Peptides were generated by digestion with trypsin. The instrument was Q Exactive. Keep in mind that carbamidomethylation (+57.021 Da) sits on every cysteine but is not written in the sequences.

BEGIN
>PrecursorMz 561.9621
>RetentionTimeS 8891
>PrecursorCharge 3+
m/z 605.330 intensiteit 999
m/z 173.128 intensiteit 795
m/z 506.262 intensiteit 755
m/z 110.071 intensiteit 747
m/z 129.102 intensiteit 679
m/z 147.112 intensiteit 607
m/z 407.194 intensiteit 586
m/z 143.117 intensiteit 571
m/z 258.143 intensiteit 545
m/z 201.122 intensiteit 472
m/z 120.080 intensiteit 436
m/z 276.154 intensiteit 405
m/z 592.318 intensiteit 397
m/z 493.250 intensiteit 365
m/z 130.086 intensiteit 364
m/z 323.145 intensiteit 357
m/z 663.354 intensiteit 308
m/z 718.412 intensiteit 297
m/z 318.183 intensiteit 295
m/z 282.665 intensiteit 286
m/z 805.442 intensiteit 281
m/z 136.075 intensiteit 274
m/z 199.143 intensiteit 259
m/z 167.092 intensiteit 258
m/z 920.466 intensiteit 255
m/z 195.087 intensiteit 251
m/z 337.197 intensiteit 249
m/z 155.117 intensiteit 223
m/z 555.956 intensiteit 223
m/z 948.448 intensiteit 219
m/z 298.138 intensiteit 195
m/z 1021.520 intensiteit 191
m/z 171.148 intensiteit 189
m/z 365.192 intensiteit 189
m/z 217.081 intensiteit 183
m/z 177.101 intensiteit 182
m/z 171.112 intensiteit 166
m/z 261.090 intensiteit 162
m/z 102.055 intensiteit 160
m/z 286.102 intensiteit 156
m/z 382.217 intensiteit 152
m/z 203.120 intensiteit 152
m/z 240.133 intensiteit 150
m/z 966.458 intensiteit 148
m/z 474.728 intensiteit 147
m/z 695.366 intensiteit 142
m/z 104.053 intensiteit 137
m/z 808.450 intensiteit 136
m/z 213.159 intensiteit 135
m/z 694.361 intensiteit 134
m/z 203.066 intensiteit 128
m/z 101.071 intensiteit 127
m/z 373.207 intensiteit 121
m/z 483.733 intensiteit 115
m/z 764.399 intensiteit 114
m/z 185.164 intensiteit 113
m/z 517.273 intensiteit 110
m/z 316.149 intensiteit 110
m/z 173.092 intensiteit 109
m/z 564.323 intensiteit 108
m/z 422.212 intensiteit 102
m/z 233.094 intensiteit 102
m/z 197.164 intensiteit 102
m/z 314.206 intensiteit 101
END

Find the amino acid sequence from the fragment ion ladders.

The precursor is at m/z 561.9621, its charge is 3+, and its neutral mass is 1682.864 Da.

y series, read from the C-terminus, starting from water plus a proton (19.018):
y1 147.112: +128.094 = K
y2 276.154: +129.042 = E
y3 407.194: +131.040 = M
y4 506.262: +99.068 = V
y5 605.330: +99.068 = V
y6 718.412: +113.082 = L/I
y7 805.442: +87.030 = S
y8 920.466: +115.024 = D
y9 1021.520: +101.054 = T
The whole peptide (MH+) lies 662.35 above the last y ion, matching a stretch that the mass alone does not identify

The b ions, taken from the N-terminus, build up from a proton (1.007):
b2 171.112: +170.105 = a gap that could be A + V, or G + L/I
b4 365.192: +194.080 = a gap that could be G + H
b5 493.250: +128.058 = Q
b6 592.318: +99.068 = V
b7 663.354: +71.036 = A
b8 764.399: +101.045 = T
b10 966.458: +202.059 = a gap that could be A + M, or D + S

These steps get as far as (170.105 Da)(194.080 Da)QVATDSLVVMEK, leaving the gaps open. Mass does not tell L from I, so L stands for either.

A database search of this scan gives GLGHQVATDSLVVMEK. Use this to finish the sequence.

Gap 170.105 -> GL (170.106)
Gap 194.080 -> GH (194.080)
The whole peptide comes to 1682.866 Da, against 1682.864 measured.

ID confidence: 99%
Fragment matches: {"101.071": "imm Q", "102.055": "imm E", "104.053": "imm M", "110.071": "imm H", "129.102": "y1-H2O", "130.086": "y1-NH3", "143.117": "a2", "147.112": "y1", "167.092": "int(GH-CO)", "171.112": "b2", "171.148": "int(VV-CO)", "173.092": "int(AT)", "173.128": "int(SL-CO)", "185.164": "int(LV-CO)", "195.087": "int(GH)", "199.143": "int(VV)", "201.122": "int(SL)", "203.066": "int(DS)", "213.159": "int(LV)", "217.081": "int(TD)", "233.094": "int(ME-CO)", "258.143": "y2-H2O", "261.090": "int(ME)", "276.154": "y2", "298.138": "int(DSL-H2O)", "316.149": "int(DSL)", "323.145": "int(GHQ)", "337.197": "a4", "365.192": "b4", "407.194": "y3", "422.212": "int(GHQV)", "474.728": "b10-H2O 2+", "483.733": "b10 2+", "493.250": "b5", "506.262": "y4", "555.956": "prec-H2O 3+", "564.323": "a6", "592.318": "b6", "605.330": "y5", "663.354": "b7", "718.412": "y6", "764.399": "b8", "805.442": "y7", "920.466": "y8", "948.448": "b10-H2O", "966.458": "b10", "1021.520": "y9"}